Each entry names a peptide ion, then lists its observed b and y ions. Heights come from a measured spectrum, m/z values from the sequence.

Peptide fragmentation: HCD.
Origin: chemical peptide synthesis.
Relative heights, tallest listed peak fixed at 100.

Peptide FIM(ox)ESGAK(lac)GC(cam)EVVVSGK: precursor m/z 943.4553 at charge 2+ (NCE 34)
m_z 147.113 height 36 assignment y1
m_z 204.134 height 31 assignment y2
m_z 261.160 height 40 assignment b2
m_z 291.166 height 100 assignment y3
m_z 390.235 height 61 assignment y4
m_z 408.195 height 40 assignment b3
m_z 489.303 height 50 assignment y5
m_z 537.238 height 18 assignment b4
m_z 588.372 height 19 assignment y6
m_z 624.270 height 14 assignment b5
m_z 1262.641 height 12 assignment y12
m_z 1595.744 height 12 assignment b14

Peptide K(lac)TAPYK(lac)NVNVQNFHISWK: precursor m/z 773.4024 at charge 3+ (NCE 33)
m_z 147.113 height 22 assignment y1
m_z 302.171 height 30 assignment b2
m_z 333.192 height 17 assignment y2
m_z 335.687 height 4 assignment y5^2
m_z 373.208 height 48 assignment b3
m_z 417.224 height 16 assignment b6^2
m_z 420.224 height 48 assignment y3
m_z 474.245 height 3 assignment b7^2
m_z 523.779 height 9 assignment b8^2
m_z 530.272 height 4 assignment y8^2
m_z 533.308 height 19 assignment y4
m_z 633.324 height 13 assignment b5
m_z 636.828 height 5 assignment y10^2
m_z 670.367 height 23 assignment y5
m_z 743.383 height 7 assignment y12^2
m_z 817.436 height 13 assignment y6
m_z 833.440 height 11 assignment b6
m_z 843.442 height 8 assignment y13^2
m_z 924.973 height 4 assignment y14^2
m_z 931.478 height 58 assignment y7
m_z 947.483 height 15 assignment b7
m_z 973.500 height 25 assignment y15^2
m_z 1009.018 height 12 assignment y16^2
m_z 1046.552 height 7 assignment b8
m_z 1059.537 height 100 assignment y8
m_z 1059.542 height 100 assignment y17^2
m_z 1158.605 height 24 assignment y9
m_z 1160.595 height 3 assignment b9
m_z 1272.648 height 48 assignment y10
m_z 1371.717 height 14 assignment y11
m_z 1485.760 height 19 assignment y12
m_z 1685.876 height 5 assignment y13

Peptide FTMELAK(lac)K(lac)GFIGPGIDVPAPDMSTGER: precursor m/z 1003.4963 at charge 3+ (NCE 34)
m_z 175.119 height 5 assignment y1
m_z 181.095 height 1 assignment y3^2
m_z 249.123 height 2 assignment b2
m_z 361.183 height 1 assignment y3
m_z 446.695 height 9 assignment y8^2
m_z 447.225 height 1 assignment b7^2
m_z 462.231 height 3 assignment y4
m_z 482.214 height 1 assignment y9^2
m_z 509.206 height 3 assignment b4
m_z 530.740 height 2 assignment y10^2
m_z 549.263 height 4 assignment y5
m_z 580.274 height 1 assignment y11^2
m_z 622.291 height 2 assignment b5
m_z 680.303 height 22 assignment y6
m_z 693.328 height 3 assignment b6
m_z 694.330 height 1 assignment y13^2
m_z 795.330 height 4 assignment y7
m_z 799.878 height 1 assignment y16^2
m_z 892.383 height 22 assignment y8
m_z 963.420 height 6 assignment y9
m_z 1060.473 height 100 assignment y10
m_z 1093.560 height 2 assignment b8
m_z 1150.581 height 4 assignment b9
m_z 1159.541 height 11 assignment y11
m_z 1274.568 height 13 assignment y12
m_z 1297.650 height 3 assignment b10
m_z 1387.652 height 1 assignment y13
m_z 1410.734 height 1 assignment b11
m_z 1444.674 height 1 assignment y14
m_z 1541.726 height 2 assignment y15
m_z 1598.748 height 3 assignment y16

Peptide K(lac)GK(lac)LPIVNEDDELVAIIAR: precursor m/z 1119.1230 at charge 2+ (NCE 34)
m_z 175.119 height 5 assignment y1
m_z 246.156 height 4 assignment y2
m_z 258.145 height 8 assignment b2
m_z 359.240 height 6 assignment y3
m_z 458.261 height 100 assignment b3
m_z 472.324 height 3 assignment y4
m_z 543.361 height 11 assignment y5
m_z 571.345 height 11 assignment b4
m_z 642.430 height 3 assignment y6
m_z 668.398 height 2 assignment b5
m_z 755.514 height 4 assignment y7
m_z 781.482 height 1 assignment b6
m_z 833.954 height 2 assignment y15^2
m_z 880.550 height 1 assignment b7
m_z 884.556 height 10 assignment y8
m_z 890.496 height 1 assignment y16^2
m_z 999.583 height 9 assignment y9
m_z 1114.610 height 7 assignment y10
m_z 1243.653 height 6 assignment y11
m_z 1357.696 height 20 assignment y12
m_z 1456.764 height 16 assignment y13
m_z 1482.732 height 1 assignment b12
m_z 1569.848 height 4 assignment y14
m_z 1666.901 height 60 assignment y15
m_z 1779.985 height 5 assignment y16

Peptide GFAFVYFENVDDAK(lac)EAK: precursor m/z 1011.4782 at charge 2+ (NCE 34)
m_z 147.113 height 7 assignment y1
m_z 205.097 height 56 assignment b2
m_z 218.150 height 12 assignment y2
m_z 276.134 height 100 assignment b3
m_z 347.193 height 6 assignment y3
m_z 423.203 height 21 assignment b4
m_z 522.271 height 8 assignment b5
m_z 531.259 height 6 assignment y9^2
m_z 547.309 height 26 assignment y4
m_z 618.346 height 23 assignment y5
m_z 685.334 height 3 assignment b6
m_z 733.373 height 21 assignment y6
m_z 848.400 height 25 assignment y7
m_z 947.468 height 12 assignment y8
m_z 1061.511 height 16 assignment y9
m_z 1190.554 height 16 assignment y10
m_z 1337.622 height 18 assignment y11
m_z 1500.685 height 16 assignment y12
m_z 1599.754 height 3 assignment y13

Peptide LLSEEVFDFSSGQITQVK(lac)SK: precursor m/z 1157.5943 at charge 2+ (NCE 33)
m_z 147.113 height 10 assignment y1
m_z 227.175 height 23 assignment b2
m_z 234.145 height 35 assignment y2
m_z 314.207 height 13 assignment b3
m_z 434.261 height 100 assignment y3
m_z 443.250 height 12 assignment b4
m_z 533.329 height 50 assignment y4
m_z 572.293 height 26 assignment b5
m_z 661.388 height 25 assignment y5
m_z 671.361 height 13 assignment b6
m_z 762.436 height 89 assignment y6
m_z 875.520 height 33 assignment y7
m_z 933.456 height 7 assignment b8
m_z 1003.578 height 6 assignment y8
m_z 1060.600 height 43 assignment y9
m_z 1147.632 height 45 assignment y10
m_z 1234.664 height 59 assignment y11
m_z 1381.732 height 45 assignment y12
m_z 1496.759 height 54 assignment y13
m_z 1643.828 height 60 assignment y14
m_z 1742.896 height 10 assignment y15

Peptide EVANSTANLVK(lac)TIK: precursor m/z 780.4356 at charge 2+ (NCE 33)
m_z 147.113 height 26 assignment y1
m_z 229.118 height 65 assignment b2
m_z 260.197 height 15 assignment y2
m_z 300.155 height 17 assignment b3
m_z 361.245 height 48 assignment y3
m_z 414.198 height 7 assignment b4
m_z 444.282 height 1 assignment y7^2
m_z 479.800 height 1 assignment y8^2
m_z 501.230 height 6 assignment b5
m_z 561.361 height 99 assignment y4
m_z 602.278 height 1 assignment b6
m_z 630.862 height 2 assignment y11^2
m_z 650.841 height 2 assignment b12^2
m_z 660.429 height 66 assignment y5
m_z 773.513 height 38 assignment y6
m_z 787.358 height 1 assignment b8
m_z 887.556 height 83 assignment y7
m_z 900.442 height 4 assignment b9
m_z 958.593 height 100 assignment y8
m_z 999.511 height 1 assignment b10
m_z 1059.641 height 75 assignment y9
m_z 1146.673 height 75 assignment y10
m_z 1199.627 height 1 assignment b11
m_z 1260.716 height 50 assignment y11
m_z 1331.753 height 48 assignment y12

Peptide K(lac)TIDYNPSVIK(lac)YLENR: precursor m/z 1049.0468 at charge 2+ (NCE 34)
m_z 175.119 height 14 assignment y1
m_z 289.162 height 14 assignment y2
m_z 302.171 height 22 assignment b2
m_z 415.255 height 9 assignment b3
m_z 418.204 height 8 assignment y3
m_z 530.282 height 19 assignment b4
m_z 531.289 height 16 assignment y4
m_z 645.856 height 1 assignment y10^2
m_z 693.345 height 3 assignment b5
m_z 694.352 height 18 assignment y5
m_z 807.388 height 2 assignment b6
m_z 894.468 height 22 assignment y6
m_z 1007.552 height 23 assignment y7
m_z 1106.620 height 8 assignment y8
m_z 1193.652 height 10 assignment y9
m_z 1290.705 height 100 assignment y10
m_z 1404.748 height 31 assignment y11
m_z 1567.812 height 16 assignment y12
m_z 1682.838 height 15 assignment y13
m_z 1795.922 height 5 assignment y14
m_z 1896.970 height 2 assignment y15

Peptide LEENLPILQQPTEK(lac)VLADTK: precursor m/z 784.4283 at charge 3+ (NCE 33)
m_z 147.113 height 21 assignment y1
m_z 243.134 height 26 assignment b2
m_z 248.160 height 36 assignment y2
m_z 363.187 height 12 assignment y3
m_z 372.177 height 6 assignment b3
m_z 434.225 height 22 assignment y4
m_z 486.219 height 25 assignment b4
m_z 547.309 height 30 assignment y5
m_z 587.322 height 17 assignment y10^2
m_z 599.304 height 36 assignment b5
m_z 646.377 height 16 assignment y6
m_z 696.356 height 12 assignment b6
m_z 809.440 height 24 assignment b7
m_z 846.493 height 11 assignment y7
m_z 876.991 height 7 assignment y15^2
m_z 922.524 height 6 assignment b8
m_z 975.536 height 11 assignment y8
m_z 1076.583 height 12 assignment y9
m_z 1173.636 height 100 assignment y10
m_z 1301.695 height 13 assignment y11
m_z 1429.753 height 5 assignment y12

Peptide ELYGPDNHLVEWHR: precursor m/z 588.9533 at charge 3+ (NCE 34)
m_z 175.119 height 49 assignment y1
m_z 243.134 height 24 assignment b2
m_z 249.632 height 2 assignment y3^2
m_z 312.178 height 17 assignment y2
m_z 488.759 height 15 assignment y7^2
m_z 498.257 height 33 assignment y3
m_z 520.246 height 2 assignment b9^2
m_z 545.781 height 20 assignment y8^2
m_z 603.294 height 9 assignment y9^2
m_z 627.300 height 46 assignment y4
m_z 634.301 height 11 assignment b11^2
m_z 651.821 height 52 assignment y10^2
m_z 680.331 height 100 assignment y11^2
m_z 726.368 height 67 assignment y5
m_z 761.863 height 40 assignment y12^2
m_z 839.452 height 61 assignment y6
m_z 976.511 height 23 assignment y7
m_z 1090.554 height 12 assignment y8
m_z 1205.581 height 6 assignment y9

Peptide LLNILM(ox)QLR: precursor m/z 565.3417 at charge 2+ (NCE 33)
m_z 175.119 height 41 assignment y1
m_z 227.175 height 56 assignment b2
m_z 288.203 height 37 assignment y2
m_z 341.218 height 53 assignment b3
m_z 416.262 height 9 assignment y3
m_z 452.258 height 8 assignment y7^2
m_z 563.297 height 38 assignment y4
m_z 676.381 height 100 assignment y5
m_z 789.465 height 27 assignment y6
m_z 903.508 height 85 assignment y7
m_z 1016.592 height 8 assignment y8

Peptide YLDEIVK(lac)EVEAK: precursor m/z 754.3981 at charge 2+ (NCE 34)
m_z 147.113 height 27 assignment y1
m_z 218.150 height 36 assignment y2
m_z 277.155 height 52 assignment b2
m_z 347.193 height 20 assignment y3
m_z 392.182 height 40 assignment b3
m_z 446.261 height 31 assignment y4
m_z 521.224 height 28 assignment b4
m_z 575.304 height 28 assignment y5
m_z 634.308 height 8 assignment b5
m_z 775.420 height 72 assignment y6
m_z 874.488 height 77 assignment y7
m_z 987.572 height 39 assignment y8
m_z 1116.615 height 28 assignment y9
m_z 1231.642 height 100 assignment y10
m_z 1344.726 height 9 assignment y11

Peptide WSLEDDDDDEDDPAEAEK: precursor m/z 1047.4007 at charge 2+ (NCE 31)
m_z 147.113 height 19 assignment y1
m_z 274.119 height 33 assignment b2
m_z 276.155 height 24 assignment y2
m_z 347.193 height 33 assignment y3
m_z 387.203 height 10 assignment b3
m_z 476.235 height 27 assignment y4
m_z 516.245 height 16 assignment b4
m_z 547.272 height 5 assignment y5
m_z 631.272 height 4 assignment b5
m_z 644.325 height 100 assignment y6
m_z 746.299 height 5 assignment b6
m_z 759.352 height 27 assignment y7
m_z 789.782 height 4 assignment y14^2
m_z 861.326 height 3 assignment b7
m_z 874.379 height 18 assignment y8
m_z 954.361 height 1 assignment y17^2
m_z 1003.421 height 8 assignment y9
m_z 1091.380 height 2 assignment b9
m_z 1118.448 height 13 assignment y10
m_z 1220.423 height 1 assignment b10
m_z 1233.475 height 11 assignment y11
m_z 1335.450 height 3 assignment b11
m_z 1348.502 height 16 assignment y12
m_z 1450.476 height 5 assignment b12
m_z 1463.529 height 10 assignment y13
m_z 1578.556 height 14 assignment y14
m_z 1707.599 height 8 assignment y15
m_z 1747.609 height 1 assignment b15
m_z 1820.683 height 2 assignment y16
m_z 1907.715 height 2 assignment y17